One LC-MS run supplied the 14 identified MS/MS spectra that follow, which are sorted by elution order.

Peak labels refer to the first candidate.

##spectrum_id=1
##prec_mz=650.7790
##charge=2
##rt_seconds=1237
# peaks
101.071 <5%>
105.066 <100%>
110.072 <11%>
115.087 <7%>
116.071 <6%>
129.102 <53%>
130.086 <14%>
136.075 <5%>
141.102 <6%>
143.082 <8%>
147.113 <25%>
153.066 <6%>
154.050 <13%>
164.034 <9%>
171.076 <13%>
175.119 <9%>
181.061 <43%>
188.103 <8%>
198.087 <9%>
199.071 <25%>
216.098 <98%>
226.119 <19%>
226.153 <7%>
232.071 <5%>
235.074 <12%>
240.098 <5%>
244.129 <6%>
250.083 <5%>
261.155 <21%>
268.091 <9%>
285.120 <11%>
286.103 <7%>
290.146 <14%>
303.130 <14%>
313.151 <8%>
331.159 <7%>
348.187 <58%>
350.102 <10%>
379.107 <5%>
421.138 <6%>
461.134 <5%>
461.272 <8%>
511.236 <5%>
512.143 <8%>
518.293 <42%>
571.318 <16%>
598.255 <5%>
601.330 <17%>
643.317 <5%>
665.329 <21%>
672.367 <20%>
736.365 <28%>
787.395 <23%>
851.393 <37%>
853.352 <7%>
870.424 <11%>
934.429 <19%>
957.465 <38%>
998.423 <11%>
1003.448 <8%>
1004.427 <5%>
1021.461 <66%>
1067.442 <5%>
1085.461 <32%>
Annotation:
y1: 147.113
y2: 261.155
y3: 348.187
y4: 461.272
y5: 518.293
y6: 665.329
y7: 736.365
y8: 851.393
y9: 998.423
y10: 1085.461
b2: 216.098
b3: 303.130
y1-H2O: 129.102
y1-NH3: 130.086
y2-NH3: 244.129
y3-NH3: 331.159
y6-CH4SO: 601.330
y7-CH4SO: 672.367
y8-CH4SO: 787.395
y9-CH4SO: 934.429
y10-CH4SO: 1021.461
y10-H2O: 1067.442
y11-H2O 2+: 598.255
b2-H2O: 198.087
b2-NH3: 199.071
b3-H2O: 285.120
b3-NH3: 286.103
a2: 188.103
int SM[+15.9949]: 235.074
int SM[+15.9949]D: 350.102
int SM[+15.9949]DA: 421.138
imm(Q): 101.071
Rank 1: SQSM[+15.9949]DAM[+15.9949]GLSNK (confidence 0.99)

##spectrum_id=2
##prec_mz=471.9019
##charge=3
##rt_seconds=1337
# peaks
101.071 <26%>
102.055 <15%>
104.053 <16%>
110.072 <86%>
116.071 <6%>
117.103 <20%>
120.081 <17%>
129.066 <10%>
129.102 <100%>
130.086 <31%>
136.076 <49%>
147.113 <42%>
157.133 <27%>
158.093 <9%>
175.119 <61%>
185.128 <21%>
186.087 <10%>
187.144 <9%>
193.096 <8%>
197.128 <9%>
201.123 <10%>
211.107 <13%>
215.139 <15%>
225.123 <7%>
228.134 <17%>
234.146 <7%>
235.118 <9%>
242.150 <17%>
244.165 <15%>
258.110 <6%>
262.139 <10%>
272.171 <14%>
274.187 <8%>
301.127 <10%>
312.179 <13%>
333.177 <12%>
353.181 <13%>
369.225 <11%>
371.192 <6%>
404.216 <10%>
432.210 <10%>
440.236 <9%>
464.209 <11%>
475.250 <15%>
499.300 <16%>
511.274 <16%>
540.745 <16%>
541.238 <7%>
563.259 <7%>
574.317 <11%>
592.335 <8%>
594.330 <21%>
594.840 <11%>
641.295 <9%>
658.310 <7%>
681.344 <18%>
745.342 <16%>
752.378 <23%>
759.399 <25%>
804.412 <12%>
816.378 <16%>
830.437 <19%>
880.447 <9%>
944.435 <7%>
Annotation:
y1: 175.119
y2: 312.179
y3: 440.236
y4: 511.274
y5: 658.310
y6: 745.342
y7: 816.378
y8: 944.435
y9 3+: 353.181
b2: 228.134
y1-NH3: 158.093
y6-CH4SO: 681.344
y7-CH4SO: 752.378
y8-NH3 2+: 464.209
b2-NH3: 211.107
int QEL: 371.192
imm(Q): 101.071
imm(E): 102.055
imm(M): 104.053
imm(H): 110.072
Rank 1: VQELQASM[+15.9949]AQHR (confidence 0.99)

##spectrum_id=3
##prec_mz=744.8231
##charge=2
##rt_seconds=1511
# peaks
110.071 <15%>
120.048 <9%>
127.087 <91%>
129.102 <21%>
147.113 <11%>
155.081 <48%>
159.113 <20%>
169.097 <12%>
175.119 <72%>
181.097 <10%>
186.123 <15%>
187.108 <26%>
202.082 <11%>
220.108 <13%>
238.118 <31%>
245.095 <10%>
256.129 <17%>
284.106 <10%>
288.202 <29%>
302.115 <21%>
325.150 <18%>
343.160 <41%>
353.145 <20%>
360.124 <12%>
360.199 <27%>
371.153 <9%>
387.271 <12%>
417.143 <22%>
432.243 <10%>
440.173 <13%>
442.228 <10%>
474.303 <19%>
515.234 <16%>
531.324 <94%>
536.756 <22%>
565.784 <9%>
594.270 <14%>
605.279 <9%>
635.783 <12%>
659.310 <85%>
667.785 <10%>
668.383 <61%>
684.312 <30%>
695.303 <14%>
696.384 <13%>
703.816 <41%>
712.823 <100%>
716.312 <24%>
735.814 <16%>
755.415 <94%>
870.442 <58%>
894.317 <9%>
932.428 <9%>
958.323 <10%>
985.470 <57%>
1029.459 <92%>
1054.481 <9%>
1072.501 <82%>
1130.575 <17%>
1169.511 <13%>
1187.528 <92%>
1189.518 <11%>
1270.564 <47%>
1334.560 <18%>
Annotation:
y1: 175.119
y2: 288.202
y3: 387.271
y4: 474.303
y5: 531.324
y6: 668.383
y7: 755.415
y8: 870.442
y9: 985.470
y10: 1072.501
y10 2+: 536.756
y11: 1187.528
y11 2+: 594.270
y12: 1334.560
y12 2+: 667.785
y13 2+: 716.312
b2: 155.081
b3: 302.115
b4: 417.143
b9: 958.323
y10-H2O: 1054.481
y11-H2O: 1169.511
y12-CH4SO: 1270.564
y12-CH4SO 2+: 635.783
y13-CH4SO 2+: 684.312
b3-CH4SO: 238.118
b3-H2O: 284.106
b4-CH4SO: 353.145
b9-CH4SO: 894.317
a2: 127.087
precursor-CH4SO 2+: 712.823
precursor-H2O 2+: 735.814
int SV-CO: 159.113
int SV-H2O: 169.097
int SV: 187.108
int PM[+15.9949]: 245.095
int PM[+15.9949]D: 360.124
imm(H): 110.071
Rank 1: GPM[+15.9949]DSDDSHGSVLR (confidence 0.99)

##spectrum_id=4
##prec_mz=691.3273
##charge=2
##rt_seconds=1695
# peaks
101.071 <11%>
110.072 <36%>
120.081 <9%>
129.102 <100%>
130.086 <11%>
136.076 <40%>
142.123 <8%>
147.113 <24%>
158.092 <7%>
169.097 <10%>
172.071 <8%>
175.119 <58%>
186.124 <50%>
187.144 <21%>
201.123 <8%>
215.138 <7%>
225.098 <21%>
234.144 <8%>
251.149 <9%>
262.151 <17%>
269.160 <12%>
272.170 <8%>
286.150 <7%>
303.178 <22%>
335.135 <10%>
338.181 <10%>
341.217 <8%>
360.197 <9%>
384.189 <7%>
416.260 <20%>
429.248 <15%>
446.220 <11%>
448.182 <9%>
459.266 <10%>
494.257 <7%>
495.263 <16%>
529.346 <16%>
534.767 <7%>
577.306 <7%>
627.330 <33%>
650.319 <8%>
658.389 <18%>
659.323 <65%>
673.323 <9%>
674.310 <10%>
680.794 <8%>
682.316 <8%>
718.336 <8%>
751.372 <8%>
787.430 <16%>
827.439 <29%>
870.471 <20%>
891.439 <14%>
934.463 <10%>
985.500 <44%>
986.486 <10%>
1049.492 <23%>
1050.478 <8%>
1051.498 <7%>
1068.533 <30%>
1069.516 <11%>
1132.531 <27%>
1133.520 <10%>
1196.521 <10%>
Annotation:
y1: 175.119
y2: 303.178
y3: 416.260
y4: 529.346
y5: 658.389
y6: 787.430
y7: 934.463
y8: 1049.492
y9: 1196.521
b2: 186.124
b4: 448.182
y1-NH3: 158.092
y2-NH3: 286.150
y7-CH4SO: 870.471
y8-CH4SO: 985.500
y9-CH4SO: 1132.531
b2-NH3: 169.097
b3-CH4SO: 269.160
b4-CH4SO: 384.189
precursor-CH4SO 2+: 659.323
precursor-H2O 2+: 682.316
imm(Q): 101.071
Rank 1: GKM[+15.9949]DM[+15.9949]EEIIQR (confidence 0.99)

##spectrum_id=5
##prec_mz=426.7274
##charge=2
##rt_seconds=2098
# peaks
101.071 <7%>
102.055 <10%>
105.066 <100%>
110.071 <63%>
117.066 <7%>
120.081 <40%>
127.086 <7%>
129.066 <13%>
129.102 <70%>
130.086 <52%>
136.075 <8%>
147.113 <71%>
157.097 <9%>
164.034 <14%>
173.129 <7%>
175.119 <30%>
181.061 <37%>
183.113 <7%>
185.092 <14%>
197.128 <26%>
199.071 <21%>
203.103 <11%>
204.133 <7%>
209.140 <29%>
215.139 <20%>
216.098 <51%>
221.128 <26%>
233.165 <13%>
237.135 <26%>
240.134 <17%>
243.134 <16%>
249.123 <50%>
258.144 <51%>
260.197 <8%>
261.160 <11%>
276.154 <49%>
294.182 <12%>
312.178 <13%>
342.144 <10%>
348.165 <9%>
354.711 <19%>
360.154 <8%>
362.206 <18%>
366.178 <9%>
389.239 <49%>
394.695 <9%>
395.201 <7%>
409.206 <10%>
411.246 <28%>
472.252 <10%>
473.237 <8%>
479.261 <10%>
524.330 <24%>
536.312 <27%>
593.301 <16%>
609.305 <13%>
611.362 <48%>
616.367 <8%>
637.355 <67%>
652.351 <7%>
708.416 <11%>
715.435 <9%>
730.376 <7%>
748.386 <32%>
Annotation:
y1: 147.113
y2: 276.154
y3: 389.239
y4: 536.312
y5: 637.355
b2: 216.098
y1-H2O: 129.102
y1-NH3: 130.086
y2-H2O: 258.144
y6-NH3: 748.386
b2-NH3: 199.071
int TFL: 362.206
imm(Q): 101.071
imm(E): 102.055
imm(F): 120.081
Rank 1: SQTFLEK (confidence 0.99)

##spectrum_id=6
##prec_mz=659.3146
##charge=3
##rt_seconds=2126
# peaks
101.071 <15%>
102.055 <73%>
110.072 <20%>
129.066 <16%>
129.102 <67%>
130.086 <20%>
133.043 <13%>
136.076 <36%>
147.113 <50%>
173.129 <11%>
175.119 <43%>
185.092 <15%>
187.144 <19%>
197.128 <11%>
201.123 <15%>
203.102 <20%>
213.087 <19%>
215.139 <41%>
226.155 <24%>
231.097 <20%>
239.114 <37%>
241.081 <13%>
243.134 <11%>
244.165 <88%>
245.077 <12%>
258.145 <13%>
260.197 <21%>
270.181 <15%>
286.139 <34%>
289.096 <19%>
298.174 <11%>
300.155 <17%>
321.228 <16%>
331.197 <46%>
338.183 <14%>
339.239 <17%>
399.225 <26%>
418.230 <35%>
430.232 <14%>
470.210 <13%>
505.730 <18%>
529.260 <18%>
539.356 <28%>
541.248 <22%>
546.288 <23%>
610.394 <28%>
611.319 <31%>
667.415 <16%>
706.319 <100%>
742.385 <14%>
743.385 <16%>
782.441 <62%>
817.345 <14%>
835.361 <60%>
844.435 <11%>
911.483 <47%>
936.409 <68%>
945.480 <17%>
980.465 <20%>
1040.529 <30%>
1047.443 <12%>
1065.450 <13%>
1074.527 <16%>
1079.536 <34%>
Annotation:
y1: 147.113
y2: 244.165
y3: 331.197
y4: 418.230
y5: 546.288
y6: 706.319
y7: 835.361
y8: 936.409
y9: 1065.450
b2: 226.155
b3: 339.239
b5: 539.356
b5 2+: 270.181
b6: 610.394
b7: 667.415
b8: 782.441
b9: 911.483
b10: 1040.529
y1-H2O: 129.102
y1-NH3: 130.086
y5-NH3: 529.260
y7-H2O: 817.345
y9-H2O: 1047.443
b3-H2O: 321.228
int AG: 129.066
int LS-CO: 173.129
int SP: 185.092
int LS: 201.123
int ET-CO: 203.102
int ET-H2O: 213.087
int ET: 231.097
int DE: 245.077
int C[+57.0215]Q: 289.096
int PLS: 298.174
imm(Q): 101.071
imm(E): 102.055
imm(C(cam)): 133.043
Rank 1: KPLSLAGDEETEC[+57.0215]QSSPK (confidence 0.99)

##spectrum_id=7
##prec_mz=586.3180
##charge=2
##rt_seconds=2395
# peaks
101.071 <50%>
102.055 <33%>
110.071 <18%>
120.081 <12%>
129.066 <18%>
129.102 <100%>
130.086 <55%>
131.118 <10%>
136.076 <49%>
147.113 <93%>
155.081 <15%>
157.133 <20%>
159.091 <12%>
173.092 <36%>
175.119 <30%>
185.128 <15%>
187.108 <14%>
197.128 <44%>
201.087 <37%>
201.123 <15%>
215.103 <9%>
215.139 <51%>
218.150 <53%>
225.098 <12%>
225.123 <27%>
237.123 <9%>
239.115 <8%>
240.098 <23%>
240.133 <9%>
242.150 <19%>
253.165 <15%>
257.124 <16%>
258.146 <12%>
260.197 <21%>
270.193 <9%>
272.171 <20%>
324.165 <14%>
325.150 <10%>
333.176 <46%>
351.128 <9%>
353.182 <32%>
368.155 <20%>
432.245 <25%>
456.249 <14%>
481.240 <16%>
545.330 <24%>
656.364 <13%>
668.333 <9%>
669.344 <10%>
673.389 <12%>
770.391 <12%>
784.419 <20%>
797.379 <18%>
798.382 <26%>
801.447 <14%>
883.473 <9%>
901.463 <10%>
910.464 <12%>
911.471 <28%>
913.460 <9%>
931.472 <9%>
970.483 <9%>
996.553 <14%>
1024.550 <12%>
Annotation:
y1: 147.113
y2: 218.150
y3: 333.176
y4: 432.245
y5: 545.330
y6: 673.389
y7: 801.447
y1-H2O: 129.102
y1-NH3: 130.086
y2-NH3: 201.123
y6-NH3: 656.364
y7-NH3: 784.419
y8-H2O 2+: 456.249
b2-H2O: 225.123
b3-H2O: 353.182
b4-H2O: 481.240
a1: 102.055
a2: 215.139
imm(Q): 101.071
Rank 1: ELQQQLVDAK (confidence 0.99)

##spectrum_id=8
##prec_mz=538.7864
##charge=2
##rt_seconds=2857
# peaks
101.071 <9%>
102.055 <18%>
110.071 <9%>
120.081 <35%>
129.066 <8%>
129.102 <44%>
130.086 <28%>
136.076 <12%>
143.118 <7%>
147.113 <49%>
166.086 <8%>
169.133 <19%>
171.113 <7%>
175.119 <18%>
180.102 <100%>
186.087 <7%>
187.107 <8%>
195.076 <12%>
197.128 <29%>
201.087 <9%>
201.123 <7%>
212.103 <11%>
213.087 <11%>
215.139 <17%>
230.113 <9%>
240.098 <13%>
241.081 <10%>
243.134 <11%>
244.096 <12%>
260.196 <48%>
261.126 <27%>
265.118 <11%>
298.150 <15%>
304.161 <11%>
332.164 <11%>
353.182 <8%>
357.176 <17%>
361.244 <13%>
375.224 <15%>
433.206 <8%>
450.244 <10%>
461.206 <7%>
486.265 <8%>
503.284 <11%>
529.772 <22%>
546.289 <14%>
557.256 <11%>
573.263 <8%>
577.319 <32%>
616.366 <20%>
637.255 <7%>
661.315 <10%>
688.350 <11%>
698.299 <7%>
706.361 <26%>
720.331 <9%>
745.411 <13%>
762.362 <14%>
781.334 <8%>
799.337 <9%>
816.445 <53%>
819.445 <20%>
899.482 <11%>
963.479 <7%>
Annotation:
y1: 147.113
y2: 260.196
y3: 375.224
y4: 503.284
y5: 616.366
y6: 745.411
y7: 816.445
y8: 963.479
b2: 261.126
b3: 332.164
b4: 461.206
y1-H2O: 129.102
y1-NH3: 130.086
y8-CH4SO: 899.482
b2-CH4SO: 197.128
int IQD: 357.176
imm(Q): 101.071
imm(E): 102.055
Rank 1: LM[+15.9949]AEIQDLK (confidence 0.99)

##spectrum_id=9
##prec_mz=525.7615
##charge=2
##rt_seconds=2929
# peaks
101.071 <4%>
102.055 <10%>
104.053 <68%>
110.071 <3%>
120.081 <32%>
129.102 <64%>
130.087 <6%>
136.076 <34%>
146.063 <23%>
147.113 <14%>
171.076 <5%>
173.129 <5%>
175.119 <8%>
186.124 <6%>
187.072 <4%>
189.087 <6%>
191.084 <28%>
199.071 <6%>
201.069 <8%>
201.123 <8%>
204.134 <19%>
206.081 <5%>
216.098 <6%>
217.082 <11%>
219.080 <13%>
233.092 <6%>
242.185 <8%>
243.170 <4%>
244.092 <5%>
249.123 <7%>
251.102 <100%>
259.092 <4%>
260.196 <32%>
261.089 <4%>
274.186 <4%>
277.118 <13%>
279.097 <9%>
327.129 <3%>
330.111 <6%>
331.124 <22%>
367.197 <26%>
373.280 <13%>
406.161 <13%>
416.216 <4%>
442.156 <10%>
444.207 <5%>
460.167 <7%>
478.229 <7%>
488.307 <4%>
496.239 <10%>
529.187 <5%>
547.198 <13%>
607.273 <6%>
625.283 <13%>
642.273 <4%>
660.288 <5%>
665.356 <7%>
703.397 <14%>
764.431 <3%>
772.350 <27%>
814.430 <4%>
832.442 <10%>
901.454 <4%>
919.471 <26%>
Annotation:
y2: 260.196
y3: 373.280
y4: 488.307
y6: 703.397
y7: 832.442
y8: 919.471
b2: 219.080
y2-H2O: 242.185
y2-NH3: 243.170
y7-H2O: 814.430
y8-H2O: 901.454
b2-H2O: 201.069
b3-H2O: 330.111
a2: 191.084
int SQD: 331.124
int SQDI: 444.207
int ESQD: 460.167
imm(Q): 101.071
imm(E): 102.055
imm(M): 104.053
Rank 1: MSESQDIKL (confidence 0.99)

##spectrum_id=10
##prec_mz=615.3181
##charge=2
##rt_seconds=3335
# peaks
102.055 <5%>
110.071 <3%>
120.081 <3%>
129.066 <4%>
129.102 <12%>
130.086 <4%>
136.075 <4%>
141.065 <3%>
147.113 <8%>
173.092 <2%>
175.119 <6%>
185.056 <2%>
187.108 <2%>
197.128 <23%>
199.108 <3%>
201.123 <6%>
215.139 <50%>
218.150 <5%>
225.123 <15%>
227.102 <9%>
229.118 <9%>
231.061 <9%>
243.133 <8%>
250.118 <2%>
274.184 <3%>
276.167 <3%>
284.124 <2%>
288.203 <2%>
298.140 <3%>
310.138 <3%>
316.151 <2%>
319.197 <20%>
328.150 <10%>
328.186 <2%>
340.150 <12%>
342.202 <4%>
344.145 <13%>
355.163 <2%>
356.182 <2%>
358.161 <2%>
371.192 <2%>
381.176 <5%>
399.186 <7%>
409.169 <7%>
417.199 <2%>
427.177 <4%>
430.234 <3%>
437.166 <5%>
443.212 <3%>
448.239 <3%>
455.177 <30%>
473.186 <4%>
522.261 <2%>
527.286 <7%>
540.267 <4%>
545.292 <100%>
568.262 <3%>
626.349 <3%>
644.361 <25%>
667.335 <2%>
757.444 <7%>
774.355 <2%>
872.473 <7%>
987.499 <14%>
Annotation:
y1: 147.113
y2: 218.150
y3: 319.197
y4: 448.239
y5: 545.292
y6: 644.361
y7: 757.444
y8: 872.473
y9: 987.499
b2: 243.133
b3: 358.161
b4: 473.186
y1-H2O: 129.102
y1-NH3: 130.086
y2-NH3: 201.123
y5-H2O: 527.286
y6-H2O: 626.349
b2-H2O: 225.123
b3-H2O: 340.150
b4-H2O: 455.177
b5-H2O: 568.262
b6-H2O: 667.335
a1: 102.055
a2: 215.139
int TA: 173.092
int VP: 197.128
int PE-CO: 199.108
int PE: 227.102
int LD: 229.118
int DD: 231.061
int PET-H2O: 310.138
int PET: 328.150
int DLV: 328.186
int LDD: 344.145
int PETA: 399.186
int DDLV: 443.212
Rank 1: ELDDLVPETAK (confidence 0.99)

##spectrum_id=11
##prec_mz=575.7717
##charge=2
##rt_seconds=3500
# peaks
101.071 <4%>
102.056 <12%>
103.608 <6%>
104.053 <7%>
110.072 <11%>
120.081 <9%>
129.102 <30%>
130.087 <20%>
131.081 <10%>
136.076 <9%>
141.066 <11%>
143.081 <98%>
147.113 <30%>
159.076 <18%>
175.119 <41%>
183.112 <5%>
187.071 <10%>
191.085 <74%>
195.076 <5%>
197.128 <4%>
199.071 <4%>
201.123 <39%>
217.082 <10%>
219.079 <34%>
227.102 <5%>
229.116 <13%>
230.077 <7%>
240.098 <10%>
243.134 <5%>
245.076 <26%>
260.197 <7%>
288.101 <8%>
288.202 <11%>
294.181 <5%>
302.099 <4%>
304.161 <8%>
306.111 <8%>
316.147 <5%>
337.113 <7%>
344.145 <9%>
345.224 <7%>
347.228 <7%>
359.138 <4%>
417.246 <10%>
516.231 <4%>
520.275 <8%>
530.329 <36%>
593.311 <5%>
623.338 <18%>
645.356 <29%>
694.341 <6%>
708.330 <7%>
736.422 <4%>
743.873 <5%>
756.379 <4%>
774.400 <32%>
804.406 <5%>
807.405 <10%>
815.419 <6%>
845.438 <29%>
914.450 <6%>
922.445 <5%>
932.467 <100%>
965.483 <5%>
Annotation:
y1: 175.119
y2: 304.161
y3: 417.246
y4: 530.329
y5: 645.356
y6: 774.400
y7: 845.438
y8: 932.467
b2: 219.079
b3: 306.111
y8-H2O: 914.450
b3-H2O: 288.101
b4-H2O: 359.138
a2: 191.085
int SA-CO: 131.081
int SA-H2O: 141.066
int SA: 159.076
int ED-CO: 217.082
int LE: 243.134
int ED: 245.076
imm(E): 102.056
imm(M): 104.053
Rank 1: SMSAEDLLER (confidence 0.90)
Apparently also in the isolation window: DIDISSPEFK (2+, m/z 575.79): y1 147.113, b2 229.116, y2 294.181, b3 344.145, y4 520.275, y6 694.341, y8 922.445

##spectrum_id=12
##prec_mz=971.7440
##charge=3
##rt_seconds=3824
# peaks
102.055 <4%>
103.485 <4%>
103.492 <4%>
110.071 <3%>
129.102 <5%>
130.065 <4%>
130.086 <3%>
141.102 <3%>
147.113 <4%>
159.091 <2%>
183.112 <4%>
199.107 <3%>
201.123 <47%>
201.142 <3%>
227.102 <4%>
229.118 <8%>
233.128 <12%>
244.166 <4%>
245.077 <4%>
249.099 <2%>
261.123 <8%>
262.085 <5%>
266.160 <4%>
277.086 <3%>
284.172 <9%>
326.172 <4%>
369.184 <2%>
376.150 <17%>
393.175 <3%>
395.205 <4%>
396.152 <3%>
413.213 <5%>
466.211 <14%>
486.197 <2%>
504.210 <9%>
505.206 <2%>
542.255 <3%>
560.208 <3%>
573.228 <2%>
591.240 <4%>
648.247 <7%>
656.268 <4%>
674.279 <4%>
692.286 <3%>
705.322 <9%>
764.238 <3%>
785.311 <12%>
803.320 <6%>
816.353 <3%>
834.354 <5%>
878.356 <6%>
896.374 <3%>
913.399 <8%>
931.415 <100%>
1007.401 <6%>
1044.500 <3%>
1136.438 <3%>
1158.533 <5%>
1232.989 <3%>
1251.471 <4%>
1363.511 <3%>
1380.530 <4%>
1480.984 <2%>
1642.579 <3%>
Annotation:
y1: 147.113
y2: 284.172
y3: 413.213
y4: 542.255
y5: 705.322
y6: 834.354
y7: 931.415
y7 2+: 466.211
y8: 1044.500
y9: 1158.533
b2: 229.118
b3: 326.172
y1-H2O: 129.102
y1-NH3: 130.086
y2-H2O: 266.160
y3-H2O: 395.205
y6-H2O: 816.353
y7-H2O: 913.399
a2: 201.123
int PE-CO: 199.107
int PE: 227.102
int PY-CO: 233.128
int ED: 245.077
int PY: 261.123
int M[+15.9949]N: 262.085
int EM[+15.9949]: 277.086
int PYD: 376.150
int EEH: 396.152
int PYDQ: 504.210
int PYDQS: 591.240
int PEYEE: 648.247
int PYDQST: 692.286
int PEYEEH: 785.311
imm(E): 102.055
imm(H): 110.071
imm(W): 159.091
Rank 1: DLPYDQSTWEEDEM[+15.9949]NIPEYEEHK (confidence 0.98)

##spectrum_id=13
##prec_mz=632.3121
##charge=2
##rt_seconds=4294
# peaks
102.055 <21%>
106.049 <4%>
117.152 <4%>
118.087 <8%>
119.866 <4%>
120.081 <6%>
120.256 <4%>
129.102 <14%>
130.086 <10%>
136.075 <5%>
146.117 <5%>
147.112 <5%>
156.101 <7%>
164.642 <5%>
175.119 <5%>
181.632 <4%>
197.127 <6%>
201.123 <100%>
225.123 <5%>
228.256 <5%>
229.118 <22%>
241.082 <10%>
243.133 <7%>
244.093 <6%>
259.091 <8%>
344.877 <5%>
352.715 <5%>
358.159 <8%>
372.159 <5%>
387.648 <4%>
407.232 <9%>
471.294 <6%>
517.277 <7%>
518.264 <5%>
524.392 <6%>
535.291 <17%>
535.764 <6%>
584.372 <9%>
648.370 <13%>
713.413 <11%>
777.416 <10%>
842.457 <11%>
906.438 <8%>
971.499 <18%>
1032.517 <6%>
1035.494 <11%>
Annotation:
y1: 147.112
y3: 407.232
y4: 535.291
y5: 648.370
y6: 777.416
y8: 1035.494
y8 2+: 518.264
b2: 229.118
b3: 358.159
y1-H2O: 129.102
y1-NH3: 130.086
y4-CH4SO: 471.294
y4-H2O: 517.277
y5-CH4SO: 584.372
y6-CH4SO: 713.413
y7-CH4SO: 842.457
y8-CH4SO: 971.499
a2: 201.123
int LE-H2O: 225.123
int EE-H2O: 241.082
int LE: 243.133
int EE: 259.091
imm(E): 102.055
Rank 1: DLEEEIQM[+15.9949]LK (confidence 0.99)

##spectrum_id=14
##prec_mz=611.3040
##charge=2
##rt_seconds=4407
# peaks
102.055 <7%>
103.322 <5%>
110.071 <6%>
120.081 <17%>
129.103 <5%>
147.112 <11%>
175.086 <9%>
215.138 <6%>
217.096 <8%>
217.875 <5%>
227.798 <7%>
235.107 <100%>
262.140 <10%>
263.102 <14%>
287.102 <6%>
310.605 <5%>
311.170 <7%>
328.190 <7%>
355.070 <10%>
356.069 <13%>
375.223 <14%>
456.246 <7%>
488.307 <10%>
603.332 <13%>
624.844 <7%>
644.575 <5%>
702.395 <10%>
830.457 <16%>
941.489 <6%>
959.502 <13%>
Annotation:
y1: 147.112
y2: 262.140
y3: 375.223
y4: 488.307
y5: 603.332
y6: 702.395
y8: 830.457
y9: 959.502
b2: 263.102
y1-H2O: 129.103
y9-H2O: 941.489
a2: 235.107
imm(E): 102.055
imm(F): 120.081
Rank 1: DFEGAVDLLDK (confidence 0.99)

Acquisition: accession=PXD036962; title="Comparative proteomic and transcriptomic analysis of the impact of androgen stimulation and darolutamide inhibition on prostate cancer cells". Sampled organism(s): Homo sapiens. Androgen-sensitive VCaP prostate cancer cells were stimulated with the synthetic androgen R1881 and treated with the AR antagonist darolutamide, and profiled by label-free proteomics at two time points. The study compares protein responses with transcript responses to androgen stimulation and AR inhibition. Sample conditions: strain: VCaP; material: prostate cancer cell line. Digested with trypsin. Spectra from Q Exactive Plus, fragmentation method HCD.